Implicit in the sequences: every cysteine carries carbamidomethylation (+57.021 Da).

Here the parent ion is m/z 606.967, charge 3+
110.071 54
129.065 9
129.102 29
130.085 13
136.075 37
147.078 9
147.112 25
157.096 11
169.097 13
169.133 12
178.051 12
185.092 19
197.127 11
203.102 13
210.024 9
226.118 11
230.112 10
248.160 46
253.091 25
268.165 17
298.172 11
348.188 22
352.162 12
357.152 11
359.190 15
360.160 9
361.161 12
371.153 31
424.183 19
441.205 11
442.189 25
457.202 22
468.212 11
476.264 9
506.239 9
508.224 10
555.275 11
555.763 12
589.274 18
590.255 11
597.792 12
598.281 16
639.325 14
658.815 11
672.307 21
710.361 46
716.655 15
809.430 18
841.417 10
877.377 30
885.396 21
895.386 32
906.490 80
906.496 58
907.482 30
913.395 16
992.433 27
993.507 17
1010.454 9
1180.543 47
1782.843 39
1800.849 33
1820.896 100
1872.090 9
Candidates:
1) HDSKPSSSSPVAYVETK: 99%
Mods: none
Chemical formula: C78H123N21O29
Calculated monoisotopic mass: 1817.8796 Da
Bonds covered: 11 of 16
Organism: Homo sapiens
Precursor neutral mass: 1817.879 Da
Stretches of unproven order: S3-K4, P5-S8, V14-E15
Fragment matches: 110.071 imm H | 129.102 y(1)-18 | 130.085 y(1)-17 | 136.075 imm Y | 147.112 y(1) | 157.096 internal-PS-28 | 169.133 internal-PV-28 | 185.092 internal-PS | 197.127 internal-PV | 248.160 y(2) | 253.091 b(2) | 268.165 internal-PVA | 359.190 y(3)-18 | 361.161 b(7)-18^2 | 457.202 b(9)^2 | 468.212 b(4) | 476.264 y(4) | 555.275 b(11)^2 | 639.325 y(5) | 672.307 b(13)^2 | 710.361 y(6) | 809.430 y(7) | 841.417 y(16)^2 | 885.396 a(9) | 895.386 b(9)-18 | 906.490 y(8) | 913.395 b(9) | 992.433 b(10)-18 | 993.507 y(9) | 1010.454 b(10) | 1180.543 b(12)

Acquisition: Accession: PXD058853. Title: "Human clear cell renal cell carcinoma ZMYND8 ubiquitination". Sample origin: Homo sapiens. The study asks how the ubiquitin ligase adaptor SPOP modifies ZMYND8 in clear cell renal cell carcinoma and drives mTOR inhibitor resistance. For this dataset, tagged ZMYND8 was co-expressed with ubiquitin and SPOP in 293T cells and immunopurified (anti-HA or anti-Flag) to map ubiquitination sites. Experimental condition: strain: HEK293T; material: cell lysate immunoprecipitate; genotype: overexpression of tagged ZMYND8, ubiquitin and SPOP. Proteins were digested with trypsin. Analysis was carried out on LTQ Orbitrap Elite. Charge deconvolution was applied to those fragments whose charge was readable.